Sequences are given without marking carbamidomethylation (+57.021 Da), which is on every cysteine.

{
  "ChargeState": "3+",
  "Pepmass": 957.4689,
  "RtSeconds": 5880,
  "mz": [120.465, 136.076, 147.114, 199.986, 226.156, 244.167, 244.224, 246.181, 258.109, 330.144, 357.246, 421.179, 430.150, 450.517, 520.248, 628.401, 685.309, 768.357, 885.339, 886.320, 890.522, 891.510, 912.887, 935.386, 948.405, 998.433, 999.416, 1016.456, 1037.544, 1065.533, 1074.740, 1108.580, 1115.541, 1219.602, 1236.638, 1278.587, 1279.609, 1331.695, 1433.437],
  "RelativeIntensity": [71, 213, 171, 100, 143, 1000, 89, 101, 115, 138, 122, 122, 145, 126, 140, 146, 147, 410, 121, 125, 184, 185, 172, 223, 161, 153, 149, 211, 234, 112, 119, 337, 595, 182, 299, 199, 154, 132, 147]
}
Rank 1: NSQLDKNSEVYQEVQAM[+15.9949]FDTLGIPK, very high
PTMs: oxidation on M17 | Precursor error: +1.6 ppm | Explained intensity: 59% | Cleavages seen: 12 of 24
Identified fragments:
244.167: y2
1115.541: b10
768.357: b13++
1108.580: y10
1236.638: y11
1037.544: y9
136.076: imm. Y
1016.456: b9
1278.587: b11
1219.602: y11-NH3
147.114: y1
628.401: y6
226.156: y2-H2O
330.144: b3
357.246: y3
258.109: int(QE)

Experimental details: Taxonomy: Homo sapiens. Recorded for this sample: strain: RPMI8226; material: myeloma cell line immunoprecipitate; genotype: transfected with HA-EZH2 plasmid; treatment: anti-HA immunoprecipitation (bait HA-EZH2); extract: anti-HA immunoprecipitate, SDS-PAGE gel band, trypsin digest. The peptides come from proteins digested with trypsin. Instrument and fragmentation method: LTQ Orbitrap, HCD.